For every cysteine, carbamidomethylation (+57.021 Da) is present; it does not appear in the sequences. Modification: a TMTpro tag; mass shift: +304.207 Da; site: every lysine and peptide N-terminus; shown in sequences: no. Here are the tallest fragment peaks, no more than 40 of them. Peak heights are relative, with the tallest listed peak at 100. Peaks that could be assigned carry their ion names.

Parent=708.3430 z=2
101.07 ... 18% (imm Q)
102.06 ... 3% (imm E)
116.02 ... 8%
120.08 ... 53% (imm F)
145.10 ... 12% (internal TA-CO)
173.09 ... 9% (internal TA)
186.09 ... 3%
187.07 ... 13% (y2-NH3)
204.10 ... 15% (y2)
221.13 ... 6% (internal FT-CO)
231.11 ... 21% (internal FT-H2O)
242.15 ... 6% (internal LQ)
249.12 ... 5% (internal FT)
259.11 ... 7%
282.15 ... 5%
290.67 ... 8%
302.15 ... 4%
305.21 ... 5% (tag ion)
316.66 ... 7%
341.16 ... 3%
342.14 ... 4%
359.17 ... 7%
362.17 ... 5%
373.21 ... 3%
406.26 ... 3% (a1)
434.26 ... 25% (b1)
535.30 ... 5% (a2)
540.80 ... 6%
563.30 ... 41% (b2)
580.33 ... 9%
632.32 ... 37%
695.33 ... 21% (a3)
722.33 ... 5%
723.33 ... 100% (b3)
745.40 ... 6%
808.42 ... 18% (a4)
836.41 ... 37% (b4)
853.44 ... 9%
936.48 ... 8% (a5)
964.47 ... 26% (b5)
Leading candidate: EECLQFTAN
Estimated confidence: 0.99
Modifications: only the fixed ones | Theoretical neutral mass: 1414.6723 Da | Bond coverage: 6 of 8 | Source protein: Proteasome subunit beta type-6 (PSMB6, P28072) | Protein's organism: Homo sapiens | Measured neutral mass: 1414.671 Da | Order taken from the database: F6-T7, A8-N9

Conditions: The origin of the sample is Homo sapiens. Time-resolved IMPRINTS-CETSA was used to profile changes in protein thermal stability and abundance in HEK293 cells treated with urolithin. Cells from three biological replicates treated with DMSO or urolithin for 30 min, 2 h, 6 h and 12 h were heated and multiplexed with TMT16 labels, and each multiplex was fractionated before LC-MS. Conditions of this sample: strain: HEK293; material: cells; fraction: 2. For digestion, trypsin was used. Instrument: Q Exactive (fragmentation by HCD).